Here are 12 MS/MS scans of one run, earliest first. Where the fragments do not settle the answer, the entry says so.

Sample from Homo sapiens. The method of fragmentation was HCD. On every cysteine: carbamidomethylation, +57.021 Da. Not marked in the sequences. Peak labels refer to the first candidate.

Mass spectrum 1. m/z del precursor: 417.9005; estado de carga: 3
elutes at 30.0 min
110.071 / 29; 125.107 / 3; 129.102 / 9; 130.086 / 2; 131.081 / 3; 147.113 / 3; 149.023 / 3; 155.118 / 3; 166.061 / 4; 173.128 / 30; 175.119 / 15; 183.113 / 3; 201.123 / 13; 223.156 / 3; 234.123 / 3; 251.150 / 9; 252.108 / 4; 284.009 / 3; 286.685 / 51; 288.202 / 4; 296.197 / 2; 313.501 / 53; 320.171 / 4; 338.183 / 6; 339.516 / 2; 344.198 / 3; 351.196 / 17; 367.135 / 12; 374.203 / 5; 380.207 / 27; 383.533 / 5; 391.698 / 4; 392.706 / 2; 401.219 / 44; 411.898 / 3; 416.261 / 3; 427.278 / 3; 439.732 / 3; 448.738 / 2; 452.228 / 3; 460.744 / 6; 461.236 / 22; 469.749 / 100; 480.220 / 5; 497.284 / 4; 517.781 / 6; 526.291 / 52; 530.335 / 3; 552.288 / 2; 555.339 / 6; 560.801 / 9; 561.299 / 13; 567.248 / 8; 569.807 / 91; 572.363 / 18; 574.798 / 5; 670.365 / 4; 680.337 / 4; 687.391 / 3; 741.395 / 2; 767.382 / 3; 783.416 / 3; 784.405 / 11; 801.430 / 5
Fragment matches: immonium H at 110.07; y1 at 175.12; y2 at 288.20; precursor-18^3+ at 411.90; y8-17^2+ at 517.78; y4-18 at 555.34
Suggested sequence: EALHDLRELR
How sure: 35%
Other candidates: another sequence or form (65%)

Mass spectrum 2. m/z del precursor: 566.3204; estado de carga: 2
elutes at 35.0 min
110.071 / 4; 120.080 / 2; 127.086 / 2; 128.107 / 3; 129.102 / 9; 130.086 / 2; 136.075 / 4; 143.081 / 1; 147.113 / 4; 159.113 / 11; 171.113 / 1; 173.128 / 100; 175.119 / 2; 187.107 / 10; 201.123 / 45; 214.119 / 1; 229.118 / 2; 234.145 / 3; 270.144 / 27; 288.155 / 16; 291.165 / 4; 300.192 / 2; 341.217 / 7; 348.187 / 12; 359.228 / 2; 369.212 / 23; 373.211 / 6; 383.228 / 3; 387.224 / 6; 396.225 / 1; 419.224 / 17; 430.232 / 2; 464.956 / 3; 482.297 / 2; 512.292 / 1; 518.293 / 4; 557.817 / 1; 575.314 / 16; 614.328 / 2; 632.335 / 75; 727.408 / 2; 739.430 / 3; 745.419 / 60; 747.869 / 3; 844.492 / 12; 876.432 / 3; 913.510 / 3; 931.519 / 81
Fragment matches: y1-18 at 129.10; y1-17 at 130.09; y1 at 147.11; internal VS-28 at 159.11; internal IG at 171.11; a2 at 173.13; internal VS at 187.11; b2 at 201.12; internal GGV at 214.12; y2 at 234.15; b3-18 at 270.14; b3 at 288.16; y3 at 291.17; internal SVI at 300.19; y4 at 348.19; a4 at 359.23; b4-18 at 369.21; y9^2+ at 373.21; b4 at 387.22; y5 at 419.22; b5-18 at 482.30; y6 at 518.29; y7 at 575.31; y8-18 at 614.33; y8 at 632.34; y9-18 at 727.41; y9 at 745.42; y10 at 844.49; y11-18 at 913.51; y11 at 931.52
Suggested sequence: TVSVIGGVAGGSK
How sure: 99%
Other candidates: none in contention

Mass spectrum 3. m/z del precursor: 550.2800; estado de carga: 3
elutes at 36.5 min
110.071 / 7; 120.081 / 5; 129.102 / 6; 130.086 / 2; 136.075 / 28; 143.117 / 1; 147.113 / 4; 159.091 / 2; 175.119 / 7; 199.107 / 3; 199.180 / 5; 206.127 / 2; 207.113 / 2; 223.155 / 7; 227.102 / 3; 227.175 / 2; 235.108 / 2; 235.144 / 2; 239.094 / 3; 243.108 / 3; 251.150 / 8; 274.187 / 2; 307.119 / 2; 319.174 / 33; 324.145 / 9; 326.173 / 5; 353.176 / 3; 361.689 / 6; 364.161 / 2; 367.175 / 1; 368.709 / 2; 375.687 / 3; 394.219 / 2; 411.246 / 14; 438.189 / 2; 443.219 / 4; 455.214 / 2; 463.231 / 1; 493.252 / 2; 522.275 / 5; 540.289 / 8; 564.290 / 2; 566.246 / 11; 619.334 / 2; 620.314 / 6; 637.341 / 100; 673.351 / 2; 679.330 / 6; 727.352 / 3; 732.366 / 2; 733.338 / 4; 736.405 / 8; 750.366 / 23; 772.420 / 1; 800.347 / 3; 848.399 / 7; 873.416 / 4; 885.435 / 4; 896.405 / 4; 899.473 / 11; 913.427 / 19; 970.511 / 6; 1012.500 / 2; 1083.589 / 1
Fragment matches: immonium H at 110.07; immonium Y at 136.08; immonium W at 159.09; y1 at 175.12; internal PE-28 at 199.11; y3^2+ at 206.13; internal AY-28 at 207.11; internal PE at 227.10; internal AY at 235.11; internal NQ at 243.11; y2 at 274.19; y5^2+ at 319.17; b2 at 324.15; internal VPE at 326.17; internal PEH at 364.16; b6-17^2+ at 367.18; y6^2+ at 368.71; b6^2+ at 375.69; y3-17 at 394.22; y3 at 411.25; b3 at 438.19; internal VPEH at 463.23; internal HNQI at 493.25; y4-18 at 522.28; y4 at 540.29; b4 at 566.25; y5-18 at 619.33; y5-17 at 620.31; y5 at 637.34; b5 at 679.33; b6-17 at 733.34; y6 at 736.41; b6 at 750.37; a7 at 885.44; b7-17 at 896.41; y7 at 899.47; b7 at 913.43; y8 at 970.51; b8 at 1012.50; y9 at 1083.59
Suggested sequence: WHNQIAYVPEHVR
How sure: 99%
Other candidates: none in contention

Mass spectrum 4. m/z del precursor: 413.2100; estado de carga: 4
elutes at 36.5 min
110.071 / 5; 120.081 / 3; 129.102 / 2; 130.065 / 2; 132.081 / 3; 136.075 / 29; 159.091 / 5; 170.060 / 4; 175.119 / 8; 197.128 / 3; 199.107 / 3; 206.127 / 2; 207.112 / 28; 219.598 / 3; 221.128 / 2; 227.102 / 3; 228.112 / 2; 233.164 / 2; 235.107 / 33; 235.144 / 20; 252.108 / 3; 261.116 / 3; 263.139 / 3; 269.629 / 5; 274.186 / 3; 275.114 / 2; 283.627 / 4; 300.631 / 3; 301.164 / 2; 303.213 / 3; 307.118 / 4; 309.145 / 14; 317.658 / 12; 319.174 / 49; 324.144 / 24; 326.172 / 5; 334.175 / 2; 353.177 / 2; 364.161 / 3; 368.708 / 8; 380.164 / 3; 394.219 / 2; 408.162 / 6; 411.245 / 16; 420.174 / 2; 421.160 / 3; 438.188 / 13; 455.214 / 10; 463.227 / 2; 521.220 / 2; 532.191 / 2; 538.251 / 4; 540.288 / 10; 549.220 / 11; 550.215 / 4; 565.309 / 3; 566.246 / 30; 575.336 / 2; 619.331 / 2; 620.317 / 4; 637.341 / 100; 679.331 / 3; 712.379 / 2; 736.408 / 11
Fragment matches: immonium H at 110.07; immonium Y at 136.08; immonium W at 159.09; y1 at 175.12; internal VP at 197.13; internal PE-28 at 199.11; y3^2+ at 206.13; internal AY-28 at 207.11; b3^2+ at 219.60; internal PE at 227.10; internal AY at 235.11; internal YV-28 at 235.14; internal HN at 252.11; internal YV at 263.14; y2 at 274.19; b4-17^2+ at 275.11; b4^2+ at 283.63; y5^2+ at 319.17; b2 at 324.14; internal VPE at 326.17; internal AYV at 334.18; internal PEH at 364.16; y6^2+ at 368.71; internal HNQ at 380.16; y3-17 at 394.22; y3 at 411.25; b3-18 at 420.17; b3-17 at 421.16; b3 at 438.19; internal VPEH at 463.23; a4 at 538.25; y4 at 540.29; b4-17 at 549.22; b4 at 566.25; y5-18 at 619.33; y5-17 at 620.32; y5 at 637.34; b5 at 679.33; y6 at 736.41
Suggested sequence: WHNQIAYVPEHVR selected as M+1
How sure: 90%
Other candidates: none in contention

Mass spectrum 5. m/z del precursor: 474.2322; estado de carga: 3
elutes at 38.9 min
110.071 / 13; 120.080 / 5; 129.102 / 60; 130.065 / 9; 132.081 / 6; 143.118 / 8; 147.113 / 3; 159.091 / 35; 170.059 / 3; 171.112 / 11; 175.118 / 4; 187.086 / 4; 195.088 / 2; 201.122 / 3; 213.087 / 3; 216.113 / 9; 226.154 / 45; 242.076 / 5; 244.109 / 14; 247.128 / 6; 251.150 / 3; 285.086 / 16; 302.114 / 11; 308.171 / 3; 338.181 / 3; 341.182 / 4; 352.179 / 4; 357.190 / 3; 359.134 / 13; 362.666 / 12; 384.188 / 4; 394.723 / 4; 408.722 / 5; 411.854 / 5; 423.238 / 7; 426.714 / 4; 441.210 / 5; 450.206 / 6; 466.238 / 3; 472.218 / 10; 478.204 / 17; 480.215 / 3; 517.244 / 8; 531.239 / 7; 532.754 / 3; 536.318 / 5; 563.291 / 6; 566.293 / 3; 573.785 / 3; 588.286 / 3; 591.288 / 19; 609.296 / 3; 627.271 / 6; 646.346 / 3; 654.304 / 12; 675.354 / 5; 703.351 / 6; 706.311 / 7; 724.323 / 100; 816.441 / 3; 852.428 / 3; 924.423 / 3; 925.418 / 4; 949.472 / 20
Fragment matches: immonium H at 110.07; a2 at 143.12; immonium W at 159.09; b2 at 171.11; internal GH at 195.09; internal DP at 213.09; internal GW-28 at 216.11; internal PK at 226.15; internal GW at 244.11; y2 at 247.13; internal HL at 251.15; internal WD at 302.11; internal GHL at 308.17; internal DPK at 341.18; b3 at 357.19; internal GWD at 359.13; y7^2+ at 362.67; y3 at 384.19; y8^2+ at 426.71; y4 at 441.21; y9-18^2+ at 466.24; b4 at 472.22; internal PGEGH at 478.20; y10^2+ at 532.75; internal PKPGEG at 566.29; internal PGEGHL at 591.29; y6 at 627.27; y12^2+ at 654.30; y7-18 at 706.31; y7 at 724.32; y8 at 852.43; y9 at 949.47
Suggested sequence: LGWDPKPGEGHLD
How sure: 99%
Other candidates: none in contention

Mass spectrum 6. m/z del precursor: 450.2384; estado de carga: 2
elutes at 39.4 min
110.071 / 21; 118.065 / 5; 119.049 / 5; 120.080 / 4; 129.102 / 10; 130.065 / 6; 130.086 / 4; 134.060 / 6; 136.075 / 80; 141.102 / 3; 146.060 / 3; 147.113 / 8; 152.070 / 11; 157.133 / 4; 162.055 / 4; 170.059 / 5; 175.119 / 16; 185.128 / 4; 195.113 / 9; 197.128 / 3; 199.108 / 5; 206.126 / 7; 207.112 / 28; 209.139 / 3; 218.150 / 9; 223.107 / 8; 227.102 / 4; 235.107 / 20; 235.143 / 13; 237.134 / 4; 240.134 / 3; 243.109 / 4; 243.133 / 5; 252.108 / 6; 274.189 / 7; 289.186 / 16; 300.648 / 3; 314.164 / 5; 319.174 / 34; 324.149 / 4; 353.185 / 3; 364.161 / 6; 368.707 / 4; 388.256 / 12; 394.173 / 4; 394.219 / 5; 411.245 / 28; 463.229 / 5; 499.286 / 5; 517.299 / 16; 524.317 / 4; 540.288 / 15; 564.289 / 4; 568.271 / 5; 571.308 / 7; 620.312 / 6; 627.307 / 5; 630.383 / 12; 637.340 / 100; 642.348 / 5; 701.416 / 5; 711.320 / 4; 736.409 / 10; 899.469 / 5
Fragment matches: immonium H at 110.07; immonium Y at 136.08; y1 at 175.12; internal VP at 197.13; internal PE-28 at 199.11; internal HV-28 at 209.14; internal PE at 227.10; a2 at 235.14; internal HV at 237.13; y2 at 274.19; y5^2+ at 319.17; internal PEH at 364.16; y6^2+ at 368.71; y3-17 at 394.22; y3 at 411.25; internal VPEH at 463.23; y4 at 540.29; y5-17 at 620.31; y5 at 637.34; y6 at 736.41; precursor at 899.47
Suggested sequence: YVPEHVR
How sure: 99%
Other candidates: none in contention

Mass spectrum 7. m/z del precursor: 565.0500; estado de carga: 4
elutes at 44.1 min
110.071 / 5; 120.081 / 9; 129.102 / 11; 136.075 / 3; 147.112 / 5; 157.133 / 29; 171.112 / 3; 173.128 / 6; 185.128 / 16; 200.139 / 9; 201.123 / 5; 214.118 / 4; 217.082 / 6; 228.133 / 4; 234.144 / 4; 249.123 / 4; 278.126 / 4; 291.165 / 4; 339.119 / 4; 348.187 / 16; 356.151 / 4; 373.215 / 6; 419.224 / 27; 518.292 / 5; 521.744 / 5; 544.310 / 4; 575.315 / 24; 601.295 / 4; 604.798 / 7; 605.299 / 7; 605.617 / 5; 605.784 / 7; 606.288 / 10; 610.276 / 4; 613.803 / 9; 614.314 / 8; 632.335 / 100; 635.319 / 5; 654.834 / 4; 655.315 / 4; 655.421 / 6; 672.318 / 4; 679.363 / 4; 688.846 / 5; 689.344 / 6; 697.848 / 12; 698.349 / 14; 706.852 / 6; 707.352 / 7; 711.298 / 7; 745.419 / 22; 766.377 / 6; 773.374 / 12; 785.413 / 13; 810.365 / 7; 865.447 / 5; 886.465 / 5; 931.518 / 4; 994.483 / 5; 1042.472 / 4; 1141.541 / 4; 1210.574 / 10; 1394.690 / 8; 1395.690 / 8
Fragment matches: y1-18 at 129.10; y1 at 147.11; a2 at 157.13; internal IG at 171.11; internal LS-28 at 173.13; b2 at 185.13; internal LS at 201.12; internal GGV at 214.12; internal SE at 217.08; internal IGG at 228.13; y2 at 234.14; y3 at 291.17; y4 at 348.19; y9^2+ at 373.22; y5 at 419.22; y6 at 518.29; y7 at 575.32; b11-18^2+ at 604.80; b11-18^2+ iso1 at 605.30; b11^2+ at 613.80; y8 at 632.34; b13-18^2+ at 697.85; b13-18^2+ iso1 at 698.35; b13^2+ at 706.85; b13^2+ iso1 at 707.35; y9 at 745.42; b7 at 785.41; b8-17 at 865.45; y11 at 931.52; b13-18 at 1394.69; b13-18 iso1 at 1395.69
Suggested sequence: ALSEEVRPQDTVSVIGGVAGGSK selected as M+1
How sure: 90%
Other candidates: none in contention

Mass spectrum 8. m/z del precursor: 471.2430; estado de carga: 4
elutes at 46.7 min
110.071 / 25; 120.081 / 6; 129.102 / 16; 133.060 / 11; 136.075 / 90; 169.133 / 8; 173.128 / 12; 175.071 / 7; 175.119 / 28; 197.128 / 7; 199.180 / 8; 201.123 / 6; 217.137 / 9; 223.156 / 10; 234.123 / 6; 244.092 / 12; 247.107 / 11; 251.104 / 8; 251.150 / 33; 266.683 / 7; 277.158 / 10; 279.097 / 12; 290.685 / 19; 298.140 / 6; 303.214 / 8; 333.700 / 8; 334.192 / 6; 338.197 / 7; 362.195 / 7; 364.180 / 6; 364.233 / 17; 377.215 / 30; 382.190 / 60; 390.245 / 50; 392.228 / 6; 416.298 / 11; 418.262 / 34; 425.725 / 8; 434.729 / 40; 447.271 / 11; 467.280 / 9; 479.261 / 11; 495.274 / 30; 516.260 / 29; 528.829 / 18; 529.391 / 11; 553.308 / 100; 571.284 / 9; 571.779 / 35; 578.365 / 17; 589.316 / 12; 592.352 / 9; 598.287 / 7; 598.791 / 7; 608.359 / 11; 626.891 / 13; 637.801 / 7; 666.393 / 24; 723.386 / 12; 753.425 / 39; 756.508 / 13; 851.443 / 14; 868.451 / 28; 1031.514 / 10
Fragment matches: immonium H at 110.07; immonium Y at 136.08; internal SL-28 at 173.13; y1 at 175.12; internal SL at 201.12; a2 at 217.14; internal LH-28 at 223.16; internal DQ at 244.09; internal YS at 251.10; internal LH at 251.15; y4^2+ at 277.16; internal YD at 279.10; y2 at 303.21; y5^2+ at 333.70; b6^2+ at 362.20; b3-18 at 364.18; internal LHL at 364.23; y6^2+ at 377.22; b3 at 382.19; y3 at 390.25; y7-18^2+ at 425.73; y7^2+ at 434.73; a4 at 467.28; internal HLID at 479.26; b4 at 495.27; y8^2+ at 516.26; y4 at 553.31; y9-18^2+ at 571.28; y9-17^2+ at 571.78; b5 at 608.36; y10^2+ at 637.80; y5 at 666.39; b6 at 723.39; y6 at 753.43; b7 at 851.44; y7 at 868.45; y8 at 1031.51
Suggested sequence: MLHLIDQYDSLYSKR
How sure: 99%
Other candidates: none in contention

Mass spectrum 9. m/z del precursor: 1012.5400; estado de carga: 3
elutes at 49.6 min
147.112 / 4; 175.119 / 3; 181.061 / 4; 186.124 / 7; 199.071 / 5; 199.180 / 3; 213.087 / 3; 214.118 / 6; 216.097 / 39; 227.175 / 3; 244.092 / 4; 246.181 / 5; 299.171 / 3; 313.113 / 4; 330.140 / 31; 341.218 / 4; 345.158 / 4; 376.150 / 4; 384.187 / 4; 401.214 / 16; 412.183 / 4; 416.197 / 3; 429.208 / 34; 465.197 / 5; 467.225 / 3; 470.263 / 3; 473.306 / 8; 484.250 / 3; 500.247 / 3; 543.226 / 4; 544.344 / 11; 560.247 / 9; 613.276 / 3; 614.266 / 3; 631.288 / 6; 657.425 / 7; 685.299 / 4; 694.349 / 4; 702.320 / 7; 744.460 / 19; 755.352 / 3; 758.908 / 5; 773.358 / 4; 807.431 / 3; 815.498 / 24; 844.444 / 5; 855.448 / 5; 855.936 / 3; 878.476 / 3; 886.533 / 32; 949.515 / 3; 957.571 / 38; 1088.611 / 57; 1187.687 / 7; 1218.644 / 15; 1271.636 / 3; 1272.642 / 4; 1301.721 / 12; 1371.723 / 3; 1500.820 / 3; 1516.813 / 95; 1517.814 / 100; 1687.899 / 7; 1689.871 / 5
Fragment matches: y1 at 147.11; internal NV-28 at 186.12; internal NV at 214.12; internal SQ at 216.10; y2 at 246.18; internal IAN at 299.17; internal SQN at 330.14; internal NVM at 345.16; internal NVMA at 416.20; internal SQNV at 429.21; y4 at 473.31; y5 at 544.34; y6 at 657.43; y7 at 744.46; y15^2+ at 758.91; y8 at 815.50; y9 at 886.53; y10 at 957.57; y11 at 1088.61; y12 at 1187.69; y13 at 1301.72; y15 at 1516.81; y15 iso1 at 1517.81
Suggested sequence: LSVFGDRSTGETIRSQNVMAAASIANIVK
How sure: 90%
Other candidates: none in contention

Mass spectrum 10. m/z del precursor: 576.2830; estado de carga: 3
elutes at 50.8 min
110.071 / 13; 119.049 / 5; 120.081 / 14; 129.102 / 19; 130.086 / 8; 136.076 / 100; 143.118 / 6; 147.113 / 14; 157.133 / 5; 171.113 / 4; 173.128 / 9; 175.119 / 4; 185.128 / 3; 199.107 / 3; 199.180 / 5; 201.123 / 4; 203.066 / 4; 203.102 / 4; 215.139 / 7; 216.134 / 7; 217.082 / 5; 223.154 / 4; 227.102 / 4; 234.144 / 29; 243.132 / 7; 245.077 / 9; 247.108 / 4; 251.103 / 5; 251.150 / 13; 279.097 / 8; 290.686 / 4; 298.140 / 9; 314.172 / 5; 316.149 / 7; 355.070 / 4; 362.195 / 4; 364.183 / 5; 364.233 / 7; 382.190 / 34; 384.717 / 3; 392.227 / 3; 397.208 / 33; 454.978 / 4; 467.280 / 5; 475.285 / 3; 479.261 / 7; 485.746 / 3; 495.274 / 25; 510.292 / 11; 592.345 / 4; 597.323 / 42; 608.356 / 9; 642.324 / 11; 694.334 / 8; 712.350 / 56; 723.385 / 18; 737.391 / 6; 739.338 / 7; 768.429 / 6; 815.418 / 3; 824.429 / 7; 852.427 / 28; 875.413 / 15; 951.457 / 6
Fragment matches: immonium H at 110.07; y1-18 at 129.10; y1-17 at 130.09; immonium Y at 136.08; y1 at 147.11; internal SL-28 at 173.13; y3^2+ at 199.11; internal SL at 201.12; internal DS at 203.07; y2-18 at 216.13; internal DQ[+0.9840]-28 at 217.08; internal LH-28 at 223.15; y2 at 234.14; internal DQ[+0.9840] at 245.08; internal YS at 251.10; internal LH at 251.15; internal YD at 279.10; internal DSL-18 at 298.14; internal DSL at 316.15; b6^2+ at 362.20; b3-18 at 364.18; internal LHL at 364.23; b3 at 382.19; y3 at 397.21; a4 at 467.28; internal HLID at 479.26; b4 at 495.27; y4 at 510.29; y5 at 597.32; b5 at 608.36; y6-18 at 694.33; y6 at 712.35; b6 at 723.39; a7 at 824.43; b7 at 852.43; y7 at 875.41
Suggested sequence: MLHLIDQ[+0.9840]YDSLYSK
How sure: 98%
Other candidates: none in contention

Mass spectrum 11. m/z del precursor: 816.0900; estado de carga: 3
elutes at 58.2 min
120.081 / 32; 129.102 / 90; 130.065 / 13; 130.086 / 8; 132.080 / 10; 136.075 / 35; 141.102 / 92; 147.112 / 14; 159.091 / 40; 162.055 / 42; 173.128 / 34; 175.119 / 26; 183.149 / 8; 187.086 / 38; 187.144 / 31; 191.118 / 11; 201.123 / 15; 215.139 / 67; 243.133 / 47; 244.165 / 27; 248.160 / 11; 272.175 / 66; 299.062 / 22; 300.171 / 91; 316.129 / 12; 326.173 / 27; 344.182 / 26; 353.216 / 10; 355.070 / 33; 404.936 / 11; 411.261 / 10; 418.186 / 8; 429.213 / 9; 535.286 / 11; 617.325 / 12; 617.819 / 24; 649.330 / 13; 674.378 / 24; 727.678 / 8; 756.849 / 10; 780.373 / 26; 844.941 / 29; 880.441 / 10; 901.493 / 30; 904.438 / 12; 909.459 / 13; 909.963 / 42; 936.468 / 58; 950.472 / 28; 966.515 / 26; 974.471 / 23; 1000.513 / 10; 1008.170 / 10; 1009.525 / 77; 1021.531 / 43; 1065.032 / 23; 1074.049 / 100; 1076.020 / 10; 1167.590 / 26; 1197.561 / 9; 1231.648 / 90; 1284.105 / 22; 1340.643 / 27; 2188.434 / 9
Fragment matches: y1-18 at 129.10; y1-17 at 130.09; y1 at 147.11; immonium W at 159.09; y2 at 248.16; a2 at 272.18; b2 at 300.17; internal PIAA at 353.22; b3 at 429.21; y4 at 535.29; y5 at 649.33; y6 at 780.37; y16^2+ at 844.94; y17^2+ at 909.46; y8 at 950.47; y19-18^2+ at 1000.51; y19^2+ at 1009.53; y20-18^2+ at 1065.03; y20^2+ at 1074.05; y11 at 1231.65
Suggested sequence: LWESLENASGKPIAAVMNTWTK
How sure: 90%
Other candidates: none in contention

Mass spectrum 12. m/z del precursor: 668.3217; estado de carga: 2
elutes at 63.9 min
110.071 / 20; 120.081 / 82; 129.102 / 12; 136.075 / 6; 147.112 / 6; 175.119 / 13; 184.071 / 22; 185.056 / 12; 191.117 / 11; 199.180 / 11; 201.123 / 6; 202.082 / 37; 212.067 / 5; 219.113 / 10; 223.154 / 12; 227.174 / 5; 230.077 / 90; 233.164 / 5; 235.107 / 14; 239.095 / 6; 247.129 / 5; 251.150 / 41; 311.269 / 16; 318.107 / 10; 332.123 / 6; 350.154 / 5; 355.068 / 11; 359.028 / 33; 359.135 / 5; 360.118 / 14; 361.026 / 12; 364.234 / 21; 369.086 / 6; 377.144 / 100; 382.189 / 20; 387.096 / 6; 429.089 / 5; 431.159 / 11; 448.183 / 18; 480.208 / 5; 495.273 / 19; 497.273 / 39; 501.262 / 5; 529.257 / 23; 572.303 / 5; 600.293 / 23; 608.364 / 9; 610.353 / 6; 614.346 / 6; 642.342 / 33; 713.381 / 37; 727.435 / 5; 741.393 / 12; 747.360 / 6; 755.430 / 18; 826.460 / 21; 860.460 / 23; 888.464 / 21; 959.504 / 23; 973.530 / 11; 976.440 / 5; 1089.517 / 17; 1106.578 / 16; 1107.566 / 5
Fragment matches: immonium H at 110.07; immonium F at 120.08; internal FA-28 at 191.12; internal LI-28 at 199.18; a2 at 202.08; b2-18 at 212.07; internal FA at 219.11; internal LH-28 at 223.15; internal LI at 227.17; b2 at 230.08; y2 at 247.13; internal LH at 251.15; internal AFM at 350.15; b3-18 at 359.14; b3-17 at 360.12; internal LHL at 364.23; b3 at 377.14; internal MLH at 382.19; b4-17 at 431.16; b4 at 448.18; b8-17^2+ at 480.21; internal MLHL at 495.27; y4 at 497.27; internal FMLH at 529.26; y5 at 610.35; y6 at 741.39; y7 at 888.46; y8 at 959.50; b8 at 976.44; b9 at 1089.52; y9 at 1106.58
Suggested sequence: NDFAFMLHLID
How sure: 99%
Other candidates: none in contention